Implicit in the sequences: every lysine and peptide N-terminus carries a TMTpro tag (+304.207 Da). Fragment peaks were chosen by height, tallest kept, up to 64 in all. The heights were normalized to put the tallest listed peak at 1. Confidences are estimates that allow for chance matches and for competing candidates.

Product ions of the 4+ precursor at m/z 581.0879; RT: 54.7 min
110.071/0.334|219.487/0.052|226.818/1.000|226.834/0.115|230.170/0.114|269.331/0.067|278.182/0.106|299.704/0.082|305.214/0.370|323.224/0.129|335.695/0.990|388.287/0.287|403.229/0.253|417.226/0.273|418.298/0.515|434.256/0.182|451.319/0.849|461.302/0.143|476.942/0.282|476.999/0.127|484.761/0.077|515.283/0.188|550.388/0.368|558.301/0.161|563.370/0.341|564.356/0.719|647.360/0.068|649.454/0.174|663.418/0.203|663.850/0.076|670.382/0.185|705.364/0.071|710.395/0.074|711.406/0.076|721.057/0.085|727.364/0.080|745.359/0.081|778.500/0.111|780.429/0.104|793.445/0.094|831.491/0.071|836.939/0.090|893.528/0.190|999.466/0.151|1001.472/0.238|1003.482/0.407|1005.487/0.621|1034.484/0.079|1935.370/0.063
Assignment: LHDYYKDEVVK
Confidence in the match: very high, 99%
Calculated mass: 2320.3249 Da
Mass error: -1.0 ppm
Intensity explained: 47%
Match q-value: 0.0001
Measured neutral mass: 2320.322 Da
Peaks accounted for:
451.319	y1 +K
550.388	y2 +V
649.454	y3 +V
778.500	y4 +E
893.528	y5 +D
663.418	y6^2 +K
418.298	b1 +L
278.182	b2^2 +H
670.382	b3 +D
335.695	b3^2
417.226	b4^2 +Y
476.942	b6^3 +YK
515.283	b7^3 +D
836.939	b8^2 +E
558.301	b8^3
110.071	imm(H)
305.214	whole tag

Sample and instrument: Digestion of the proteins employed trypsin. The measurements were made on Orbitrap Fusion Lumos.